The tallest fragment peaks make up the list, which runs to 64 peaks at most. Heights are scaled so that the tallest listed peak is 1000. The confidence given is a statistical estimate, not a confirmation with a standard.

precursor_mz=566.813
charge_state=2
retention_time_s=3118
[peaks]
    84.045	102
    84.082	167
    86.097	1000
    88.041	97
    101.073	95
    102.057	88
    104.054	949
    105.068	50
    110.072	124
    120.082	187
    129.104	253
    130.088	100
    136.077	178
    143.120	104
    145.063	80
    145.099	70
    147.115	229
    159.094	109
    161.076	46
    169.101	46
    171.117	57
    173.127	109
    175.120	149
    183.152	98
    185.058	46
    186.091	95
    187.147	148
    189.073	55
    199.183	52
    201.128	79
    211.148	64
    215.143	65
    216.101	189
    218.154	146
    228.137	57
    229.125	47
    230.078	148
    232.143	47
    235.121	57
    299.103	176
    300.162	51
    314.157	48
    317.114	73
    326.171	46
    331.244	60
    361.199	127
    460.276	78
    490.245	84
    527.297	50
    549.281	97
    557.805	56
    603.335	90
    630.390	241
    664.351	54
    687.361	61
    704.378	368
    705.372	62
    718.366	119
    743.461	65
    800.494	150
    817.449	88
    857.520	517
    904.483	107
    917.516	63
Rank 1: SGMGGLGLEIAK
Match confidence: almost certain
Mods: none
Molecular formula: C48H85N13O16S
Backbone bonds with an ion: 9 of 11
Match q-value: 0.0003
Protein match: Ubiquitin-like modifier-activating enzyme 6 (UBA6, A0AVT1)
Organism: Homo sapiens
Neutral mass: 1131.611 Da
Order not shown by the fragments: S1-G2, G7-L8
What each peak is: 84.045 [E-H2O immonium] | 84.082 [K-NH3 immonium] | 86.097 [L/I immonium] | 102.057 [E immonium] | 104.054 [M immonium] | 129.104 [y1-H2O] | 130.088 [y1-NH3] | 143.120 [int(GL-CO)] | 145.063 [b2] | 147.115 [y1] | 161.076 [int(GM-CO)] | 171.117 [int(GL)] | 189.073 [int(GM)] | 201.128 [y2-NH3] | 218.154 [y2] | 228.137 [int(GGL)] | 300.162 [int(GLE)] | 331.244 [y3] | 460.276 [y4] | 557.805 [parent-H2O²⁺] | 630.390 [y6] | 743.461 [y7] | 800.494 [y8] | 857.520 [y9]

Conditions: Species: Homo sapiens. The enzyme used for digestion was trypsin. Spectra from Q Exactive, fragmentation method HCD.